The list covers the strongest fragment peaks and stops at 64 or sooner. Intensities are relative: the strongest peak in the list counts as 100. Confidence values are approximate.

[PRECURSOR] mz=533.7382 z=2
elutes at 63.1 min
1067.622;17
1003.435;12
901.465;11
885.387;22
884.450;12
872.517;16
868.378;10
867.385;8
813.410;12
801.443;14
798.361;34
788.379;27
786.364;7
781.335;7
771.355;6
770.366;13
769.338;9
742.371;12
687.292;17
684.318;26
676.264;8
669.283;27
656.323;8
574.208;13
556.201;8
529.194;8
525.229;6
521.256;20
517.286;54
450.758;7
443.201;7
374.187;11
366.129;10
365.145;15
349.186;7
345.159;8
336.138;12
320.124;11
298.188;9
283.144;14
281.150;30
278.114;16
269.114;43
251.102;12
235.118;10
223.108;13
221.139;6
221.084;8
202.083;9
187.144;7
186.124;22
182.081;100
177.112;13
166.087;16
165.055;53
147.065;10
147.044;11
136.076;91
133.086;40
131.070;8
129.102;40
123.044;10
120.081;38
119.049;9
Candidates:
1. GKGMFYNSY (prob. 99%)
PTMs: none | Calculated mass: 1065.4590 Da | Bond coverage: 6 of 8 | Protein: Prolyl endopeptidase (PREP, P48147) | Position in protein: 182-190 | Measured neutral mass: 1065.462 Da | Order taken from the database: G1-K2, G3-M4
Peak identities:
120.081 Imm-F
136.076 Imm-Y
182.081 y1
186.124 b2
202.083 int(NS)
251.102 y2-H2O
269.114 y2
278.114 int(YN)
336.138 int(GMF)
365.145 y3-H2O
366.129 y3-NH3
374.187 b4
443.201 b8 2+
521.256 b5
525.229 p-NH3 2+
529.194 y4-NH3
656.323 a6
676.264 y5-NH3
684.318 b6
770.366 a7
781.335 b7-NH3
798.361 b7
867.385 b8-H2O
885.387 b8

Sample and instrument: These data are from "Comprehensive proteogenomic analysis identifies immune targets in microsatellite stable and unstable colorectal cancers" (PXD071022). organism=Homo sapiens. Experimental condition: material: primary tumor tissue (colon); clinical group: colorectal adenocarcinoma; extract: HLA class I peptides (W6/32 immunoprecipitation). Keep in mind that nobody digested this sample with a protease before measuring it. The spectra were recorded on Orbitrap Ascend.